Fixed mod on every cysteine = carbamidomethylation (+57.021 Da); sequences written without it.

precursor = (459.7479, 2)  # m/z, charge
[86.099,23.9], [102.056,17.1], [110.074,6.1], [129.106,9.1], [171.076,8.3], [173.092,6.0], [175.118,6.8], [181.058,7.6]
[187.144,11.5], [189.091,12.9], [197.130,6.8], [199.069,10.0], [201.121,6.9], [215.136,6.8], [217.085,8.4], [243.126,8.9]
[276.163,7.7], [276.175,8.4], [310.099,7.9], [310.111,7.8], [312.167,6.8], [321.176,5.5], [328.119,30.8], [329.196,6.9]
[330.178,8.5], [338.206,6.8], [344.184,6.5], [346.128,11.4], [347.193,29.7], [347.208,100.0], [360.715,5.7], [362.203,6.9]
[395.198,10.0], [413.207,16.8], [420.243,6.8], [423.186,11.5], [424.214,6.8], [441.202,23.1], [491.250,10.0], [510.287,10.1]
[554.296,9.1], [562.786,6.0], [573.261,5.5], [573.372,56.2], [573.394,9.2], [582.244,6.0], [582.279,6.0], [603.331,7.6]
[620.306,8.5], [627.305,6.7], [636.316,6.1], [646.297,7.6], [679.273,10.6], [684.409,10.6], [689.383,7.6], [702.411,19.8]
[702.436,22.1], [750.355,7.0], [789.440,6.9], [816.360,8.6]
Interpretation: ESELLATR - 99%
PTMs: none | Elemental formula: C38H67N11O15 | Precursor error: -0.6 ppm | Share of listed intensity explained: 50% | Bond coverage: 6 of 7 | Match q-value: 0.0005 | Measured neutral mass: 917.481 Da | Order taken from the database: none
Fragment assignments:
347.21: y3
573.37: y5
328.12: b3-H2O
86.10: immonium L/I
441.20: b4-H2O
702.41: y6
102.06: a1
189.09: a2
346.13: b3
684.41: y6-H2O
199.07: b2-H2O
330.18: y3-NH3
217.09: b2
276.16: y2
329.20: y3-H2O
789.44: y7
175.12: y1
173.09: internal AT

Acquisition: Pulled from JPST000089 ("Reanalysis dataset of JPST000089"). The sample analysed here came from Homo sapiens. Conditions of this sample: strain: TIG-120; material: dermal fibroblast cells. Digested with trypsin. The instrument was TripleTOF 5600.